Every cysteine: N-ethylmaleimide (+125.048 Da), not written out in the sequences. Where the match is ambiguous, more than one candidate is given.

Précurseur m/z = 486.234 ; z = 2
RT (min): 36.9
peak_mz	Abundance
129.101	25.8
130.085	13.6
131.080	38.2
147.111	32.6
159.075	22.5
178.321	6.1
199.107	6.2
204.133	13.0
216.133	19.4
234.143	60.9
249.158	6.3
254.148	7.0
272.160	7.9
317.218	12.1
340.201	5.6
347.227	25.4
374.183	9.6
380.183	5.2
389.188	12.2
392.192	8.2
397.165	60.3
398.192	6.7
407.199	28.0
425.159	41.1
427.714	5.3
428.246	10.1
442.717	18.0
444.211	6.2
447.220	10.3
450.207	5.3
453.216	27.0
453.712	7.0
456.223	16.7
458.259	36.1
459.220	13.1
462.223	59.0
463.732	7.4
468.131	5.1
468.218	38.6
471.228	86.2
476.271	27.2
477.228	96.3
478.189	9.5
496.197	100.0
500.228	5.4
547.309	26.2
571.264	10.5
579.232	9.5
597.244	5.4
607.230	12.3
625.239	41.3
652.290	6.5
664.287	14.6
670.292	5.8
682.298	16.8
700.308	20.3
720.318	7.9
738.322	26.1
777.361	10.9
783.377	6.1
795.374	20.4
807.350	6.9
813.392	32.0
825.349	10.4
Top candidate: SALEAELSK and an aluminium ion in place of three protons (+23.958 Da), position not fixed by the fragments
How sure: probable, 90%
Fragment assignments: 129.101 y1-18 | 130.085 y1-17 | 131.080 a2 | 147.111 y1 | 159.075 b2 | 216.133 y2-18 | 234.143 y2 | 254.148 b3-18 | 272.160 b3 | 347.227 y3 | 397.165 a4 | 398.192 y7-18^2+ | 407.199 y7^2+ | 425.159 b4 | 442.717 y8^2+ | 458.259 y4-18 | 476.271 y4 | 477.228 precursor-18^2+ | 478.189 b5-18 | 496.197 b5 | 547.309 y5 | 597.244 a6 | 607.230 b6-18 | 625.239 b6 | 682.298 y6-18 | 700.308 y6 | 720.318 b7-18 | 738.322 b7 | 795.374 y7-18 | 807.350 b8-18 | 813.392 y7 | 825.349 b8

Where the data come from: The study covers Yarrowia lipolytica and Rhodotorula toruloides. Sample conditions: strain: IFO0880; material: cells; method: label-free data-dependent acquisition, Orbitrap Fusion Lumos. Proteins were proteolysed with trypsin. Ions fragmented via HCD.